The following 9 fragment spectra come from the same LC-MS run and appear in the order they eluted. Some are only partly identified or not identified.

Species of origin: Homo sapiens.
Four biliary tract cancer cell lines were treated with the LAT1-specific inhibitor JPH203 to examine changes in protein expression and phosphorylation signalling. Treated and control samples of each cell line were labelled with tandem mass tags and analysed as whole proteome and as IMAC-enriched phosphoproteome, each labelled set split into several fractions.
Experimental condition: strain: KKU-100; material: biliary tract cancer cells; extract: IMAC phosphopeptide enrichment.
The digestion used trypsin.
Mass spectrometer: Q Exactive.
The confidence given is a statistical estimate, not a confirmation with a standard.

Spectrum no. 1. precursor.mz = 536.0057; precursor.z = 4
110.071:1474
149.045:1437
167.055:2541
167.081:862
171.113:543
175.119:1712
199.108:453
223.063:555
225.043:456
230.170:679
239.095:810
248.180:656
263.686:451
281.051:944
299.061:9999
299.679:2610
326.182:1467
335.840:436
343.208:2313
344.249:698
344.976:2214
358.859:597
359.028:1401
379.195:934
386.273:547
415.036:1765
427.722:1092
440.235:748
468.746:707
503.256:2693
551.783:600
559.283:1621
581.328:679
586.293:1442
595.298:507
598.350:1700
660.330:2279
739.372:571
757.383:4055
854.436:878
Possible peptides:
1. (tmt)-RPDHSGGS(ph)PSPPTSEPAR: 0.95
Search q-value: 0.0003
From protein: Smad nuclear-interacting protein 1 (SNIP1, Q8TAD8)
Observed mass: 2139.994 Da
Stretches of unproven order: P2-D3, H4-G6, S8-S10, S14-E15, P16-A17
Annotation: 175.119 is y1, 343.208 is y3, 559.283 is y5, 660.330 is y6, 757.383 is y7, 379.195 is y7(2+), 854.436 is y8, 427.722 is y8(2+), 386.273 is b1, 598.350 is b3, 299.679 is b3(2+), 440.235 is b6(2+), 468.746 is b7(2+), 326.182 is y3-NH3, 739.372 is y7-H2O, 581.328 is b3-NH3, 503.256 is b8-H3PO4(2+), 551.783 is b9-H3PO4(2+), 595.298 is b10-H3PO4(2+), 171.113 is int PT-CO, 199.108 is int PT, 110.071 is imm. H, 230.170 is tag ion

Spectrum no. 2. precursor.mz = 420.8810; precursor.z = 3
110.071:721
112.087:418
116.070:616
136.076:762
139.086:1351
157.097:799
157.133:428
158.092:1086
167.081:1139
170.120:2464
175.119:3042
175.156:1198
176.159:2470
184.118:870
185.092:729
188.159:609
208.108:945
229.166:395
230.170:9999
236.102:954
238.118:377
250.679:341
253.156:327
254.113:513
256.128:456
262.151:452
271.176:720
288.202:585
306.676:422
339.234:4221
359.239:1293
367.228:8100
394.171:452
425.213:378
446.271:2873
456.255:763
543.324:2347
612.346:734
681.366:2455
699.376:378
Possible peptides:
1. (tmt)-HPSS(ph)PSALR: 0.95
From protein: Vinexin (SORBS3, O60504)
Observed mass: 1259.621 Da
Stretches of unproven order: P2-S4
Annotation: 175.119 is y1, 288.202 is y2, 359.239 is y3, 446.271 is y4, 543.324 is y5, 367.228 is b1, 184.118 is b1(2+), 158.092 is y1-NH3, 271.176 is y2-NH3, 612.346 is y6-H3PO4, 306.676 is y6-H3PO4(2+), 699.376 is y7-H3PO4, 339.234 is a1, 157.097 is int PS-CO, 167.081 is int PS-H2O, 185.092 is int PS, 238.118 is int PSA-H2O, 256.128 is int PSA, 110.071 is imm. H, 112.087 is imm. R-NH3, 230.170 is tag ion

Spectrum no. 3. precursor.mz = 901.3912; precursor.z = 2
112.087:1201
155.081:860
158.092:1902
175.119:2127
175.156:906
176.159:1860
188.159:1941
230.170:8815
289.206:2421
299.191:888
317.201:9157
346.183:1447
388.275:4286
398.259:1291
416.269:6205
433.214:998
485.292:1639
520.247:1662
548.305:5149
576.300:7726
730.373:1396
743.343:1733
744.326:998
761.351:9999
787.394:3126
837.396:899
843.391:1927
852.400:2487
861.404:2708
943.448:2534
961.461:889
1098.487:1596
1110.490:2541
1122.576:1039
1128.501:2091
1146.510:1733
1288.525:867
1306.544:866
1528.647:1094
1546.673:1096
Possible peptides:
1. (tmt)-SVC(cam)PGGSS(ph)PGSSSGGGR: 0.80
2. (tmt)-SVC(cam)PGGS(ph)SPGSSSGGGR: 0.15
Same sequence; the site is what is uncertain.
From protein: Ankyrin repeat domain-containing protein SOWAHC (SOWAHC, Q53LP3)
Observed mass: 1800.768 Da
Annotation, taking the likeliest candidate: 175.119 is y1, 346.183 is y4, 433.214 is y5, 520.247 is y6, 761.351 is y9, 317.201 is b1, 416.269 is b2, 576.300 is b3, 730.373 is b5, 787.394 is b6, 158.092 is y1-NH3, 743.343 is y9-H2O, 744.326 is y9-NH3, 1128.501 is y14-H3PO4, 1288.525 is y15-H3PO4, 398.259 is b2-H2O, 943.448 is b8-H3PO4, 289.206 is a1, 388.275 is a2, 548.305 is a3, 852.400 is p-H3PO4(2+), 155.081 is int PG, 112.087 is imm. R-NH3, 230.170 is tag ion

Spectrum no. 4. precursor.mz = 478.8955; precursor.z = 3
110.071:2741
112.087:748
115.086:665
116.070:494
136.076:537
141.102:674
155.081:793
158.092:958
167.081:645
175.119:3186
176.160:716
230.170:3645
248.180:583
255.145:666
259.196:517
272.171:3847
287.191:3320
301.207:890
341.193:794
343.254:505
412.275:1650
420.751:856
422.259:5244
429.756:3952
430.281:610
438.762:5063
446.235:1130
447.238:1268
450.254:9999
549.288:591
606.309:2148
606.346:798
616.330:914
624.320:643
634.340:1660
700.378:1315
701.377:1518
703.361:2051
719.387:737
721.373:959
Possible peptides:
1. (tmt)-GYPSPGAHS(ph)PR: 0.99
From protein: Tensin-2 (TNS2, Q63HR2)
Observed mass: 1433.665 Da
Stretches of unproven order: P3-S4, P5-S9
Annotation: 175.119 is y1, 272.171 is y2, 287.191 is b1, 450.254 is b2, 634.340 is b4, 158.092 is y1-NH3, 255.145 is y2-NH3, 341.193 is y3-H3PO4, 549.288 is y5-H3PO4, 606.309 is y6-H3PO4, 703.361 is y7-H3PO4, 616.330 is b4-H2O, 259.196 is a1, 422.259 is a2, 606.346 is a4, 446.235 is p-H3PO4(3+), 155.081 is int PG, 110.071 is imm. H, 112.087 is imm. R-NH3, 136.076 is imm. Y, 230.170 is tag ion

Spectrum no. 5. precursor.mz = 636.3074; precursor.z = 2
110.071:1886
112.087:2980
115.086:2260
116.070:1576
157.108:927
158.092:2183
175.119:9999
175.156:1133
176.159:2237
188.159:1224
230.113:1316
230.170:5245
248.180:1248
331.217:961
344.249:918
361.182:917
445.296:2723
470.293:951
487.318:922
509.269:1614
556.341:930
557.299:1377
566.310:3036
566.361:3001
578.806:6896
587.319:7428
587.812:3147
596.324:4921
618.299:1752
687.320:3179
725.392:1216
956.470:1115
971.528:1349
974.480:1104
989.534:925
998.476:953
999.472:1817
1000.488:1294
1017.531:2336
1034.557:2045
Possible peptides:
1. (tmt)-TRS(ph)WAGER: 0.99
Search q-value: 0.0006
From protein: M-phase inducer phosphatase 2 (CDC25B, P30305)
Observed mass: 1270.600 Da
Stretches of unproven order: W4-A5, G6-E7
Annotation: 175.119 is y1, 361.182 is y3, 618.299 is y5, 331.217 is b1, 487.318 is b2, 157.108 is y1-H2O, 158.092 is y1-NH3, 687.320 is y6-H3PO4, 470.293 is b2-NH3, 556.341 is b3-H3PO4, 587.319 is p-H3PO4(2+), 112.087 is imm. R-NH3, 230.170 is tag ion

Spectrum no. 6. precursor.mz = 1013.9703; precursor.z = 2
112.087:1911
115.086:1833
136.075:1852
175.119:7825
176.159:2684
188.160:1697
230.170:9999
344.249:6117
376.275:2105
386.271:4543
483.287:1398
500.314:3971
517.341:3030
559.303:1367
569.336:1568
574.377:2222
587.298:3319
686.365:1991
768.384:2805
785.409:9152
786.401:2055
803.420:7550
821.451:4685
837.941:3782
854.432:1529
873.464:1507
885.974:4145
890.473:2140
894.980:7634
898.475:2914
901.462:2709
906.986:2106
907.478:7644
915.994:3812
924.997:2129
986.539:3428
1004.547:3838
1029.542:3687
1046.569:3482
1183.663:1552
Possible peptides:
1. (tmt)-RNS(ph)TDS(ph)RPVSVTYR: 0.20
2. (tmt)-RNSTDSRPVS(ph)VT(ph)YR: 0.10
3. (tmt)-RNST(ph)DS(ph)RPVSVTYR: 0.10
4. (tmt)-RNSTDSRPVS(ph)VTY(ph)R: 0.10
Same sequence; the site is what is uncertain.
Observed mass: 2025.926 Da
Annotation, taking the likeliest candidate: 175.119 is y1, 821.451 is y7, 386.271 is b1, 500.314 is b2, 1046.569 is y9-H3PO4, 483.287 is b2-NH3, 569.336 is b3-H3PO4, 785.409 is b5-H3PO4, 112.087 is imm. R-NH3, 136.075 is imm. Y, 230.170 is tag ion

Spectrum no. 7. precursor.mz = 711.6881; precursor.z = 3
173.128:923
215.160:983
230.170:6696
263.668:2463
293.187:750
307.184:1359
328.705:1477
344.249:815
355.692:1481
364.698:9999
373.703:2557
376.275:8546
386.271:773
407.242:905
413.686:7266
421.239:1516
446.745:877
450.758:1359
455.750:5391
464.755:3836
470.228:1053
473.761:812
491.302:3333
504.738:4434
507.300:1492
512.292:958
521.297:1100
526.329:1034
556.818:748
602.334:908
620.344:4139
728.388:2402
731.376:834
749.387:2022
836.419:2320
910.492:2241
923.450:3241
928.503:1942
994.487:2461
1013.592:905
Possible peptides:
1. (tmt)-RAS(ph)SDLSIASSEEDK(tmt): 0.90
2. (tmt)-RASS(ph)DLSIASSEEDK(tmt): 0.10
Same sequence; the site is what is uncertain.
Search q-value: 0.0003
From protein: STE20-like serine/threonine-protein kinase (SLK, Q9H2G2)
Observed mass: 2132.042 Da
Stretches of unproven order: A2-D5, S7-I8
Annotation, taking the likeliest candidate: 376.275 is y1, 491.302 is y2, 620.344 is y3, 749.387 is y4, 836.419 is y5, 923.450 is y6, 994.487 is y7, 386.271 is b1, 413.686 is b5(2+), 470.228 is b6(2+), 602.334 is y3-H2O, 731.376 is y4-H2O, 526.329 is b3-H3PO4, 263.668 is b3-H3PO4(2+), 307.184 is b4-H3PO4(2+), 728.388 is b5-H3PO4, 364.698 is b5-H3PO4(2+), 421.239 is b6-H3PO4(2+), 928.503 is b7-H3PO4, 464.755 is b7-H3PO4(2+), 504.738 is b7-H2O(2+), 521.297 is b8-H3PO4(2+), 556.818 is b9-H3PO4(2+), 230.170 is tag ion

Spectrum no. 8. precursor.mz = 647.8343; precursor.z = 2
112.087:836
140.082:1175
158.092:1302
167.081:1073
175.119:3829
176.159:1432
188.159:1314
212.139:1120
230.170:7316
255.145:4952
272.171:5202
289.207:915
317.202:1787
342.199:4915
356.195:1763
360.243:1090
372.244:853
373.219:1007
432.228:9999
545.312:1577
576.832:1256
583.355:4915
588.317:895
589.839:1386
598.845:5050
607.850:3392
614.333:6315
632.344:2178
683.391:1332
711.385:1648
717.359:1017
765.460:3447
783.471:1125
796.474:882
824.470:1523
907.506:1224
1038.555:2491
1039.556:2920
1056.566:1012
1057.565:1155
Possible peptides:
1. (tmt)-SDIS(ph)PLTPR: 0.99
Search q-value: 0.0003
From protein: Microtubule-associated protein 1B (MAP1B, P46821)
Observed mass: 1293.654 Da
Stretches of unproven order: P5-L6
Annotation: 175.119 is y1, 272.171 is y2, 373.219 is y3, 583.355 is y5, 317.202 is b1, 432.228 is b2, 545.312 is b3, 158.092 is y1-NH3, 255.145 is y2-NH3, 356.195 is y3-NH3, 765.460 is y7-H3PO4, 614.333 is b4-H3PO4, 711.385 is b5-H3PO4, 824.470 is b6-H3PO4, 289.207 is a1, 598.845 is p-H3PO4(2+), 112.087 is imm. R-NH3, 230.170 is tag ion

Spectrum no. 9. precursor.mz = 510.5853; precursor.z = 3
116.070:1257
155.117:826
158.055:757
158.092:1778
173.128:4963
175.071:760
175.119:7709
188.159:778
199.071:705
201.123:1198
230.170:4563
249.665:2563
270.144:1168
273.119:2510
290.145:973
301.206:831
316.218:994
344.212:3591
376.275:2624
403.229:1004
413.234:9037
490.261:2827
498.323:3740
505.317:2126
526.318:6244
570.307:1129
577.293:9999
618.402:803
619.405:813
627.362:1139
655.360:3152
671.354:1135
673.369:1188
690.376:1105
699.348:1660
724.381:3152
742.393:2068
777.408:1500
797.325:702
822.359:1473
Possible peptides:
1. (tmt)-NS(ph)LESISSIDR: 0.99
From protein: Protein scribble homolog (SCRIB, Q14160)
Observed mass: 1528.734 Da
Stretches of unproven order: S2-E4
Annotation: 175.119 is y1, 290.145 is y2, 403.229 is y3, 490.261 is y4, 577.293 is y5, 690.376 is y6, 777.408 is y7, 344.212 is b1, 158.092 is y1-NH3, 273.119 is y2-NH3, 413.234 is b2-H3PO4, 526.318 is b3-H3PO4, 655.360 is b4-H3PO4, 742.393 is b5-H3PO4, 822.359 is b5-H2O, 316.218 is a1, 173.128 is int SI-CO, 175.071 is int SS, 201.123 is int SI, 230.170 is tag ion